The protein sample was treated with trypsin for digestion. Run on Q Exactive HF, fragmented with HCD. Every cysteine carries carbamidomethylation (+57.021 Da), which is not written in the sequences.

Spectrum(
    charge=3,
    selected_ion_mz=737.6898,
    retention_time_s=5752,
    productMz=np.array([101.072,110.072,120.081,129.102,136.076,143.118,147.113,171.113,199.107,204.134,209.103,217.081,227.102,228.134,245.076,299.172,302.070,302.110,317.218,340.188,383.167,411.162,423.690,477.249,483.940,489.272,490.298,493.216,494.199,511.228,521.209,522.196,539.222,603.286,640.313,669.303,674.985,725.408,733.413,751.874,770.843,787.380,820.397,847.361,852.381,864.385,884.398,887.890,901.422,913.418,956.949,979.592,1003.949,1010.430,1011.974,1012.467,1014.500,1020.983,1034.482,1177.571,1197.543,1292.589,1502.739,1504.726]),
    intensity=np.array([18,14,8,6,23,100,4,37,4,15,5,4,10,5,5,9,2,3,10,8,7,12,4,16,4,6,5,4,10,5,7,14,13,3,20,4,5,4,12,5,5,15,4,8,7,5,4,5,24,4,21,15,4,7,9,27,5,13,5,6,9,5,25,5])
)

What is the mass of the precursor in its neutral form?
Using (m/z − 1.00728) × 3, the mass is 2210.048 Da.

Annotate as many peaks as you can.
- 143.118: a2
- 171.113: b2
- 1012.467: y17-NH3++
- 1502.739: y12
- 901.422: y7
- 136.076: immonium Y
- 956.949: y16++
- 640.313: y5
- 101.072: immonium Q
- 477.249: y4
- 787.380: y6
- 204.134: y2
- 110.072: immonium H
- 1020.983: y17++
- 411.162: int. SDAH
- 317.218: y3
- 299.172: b3
- 1197.543: b11
- 1011.974: y17-H2O++
- 120.081: immonium F
- 129.102: y1-H2O
- 1177.571: y9
- 209.103: int. AH
- 1292.589: y10
- 228.134: int. VQ
- 1034.482: b10
- 1014.500: y8
- 751.874: y12++
- 884.398: y7-NH3
- 820.397: y13++
- 147.113: y1

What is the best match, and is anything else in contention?
AVQSDAHPLDYLNFYCLGK
ID confidence: 99%

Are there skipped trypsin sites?
Missed sites: 0.

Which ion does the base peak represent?
The signal at m/z 143.118 corresponds to a2, namely the first 2 residues (AV), charge 1+, minus CO.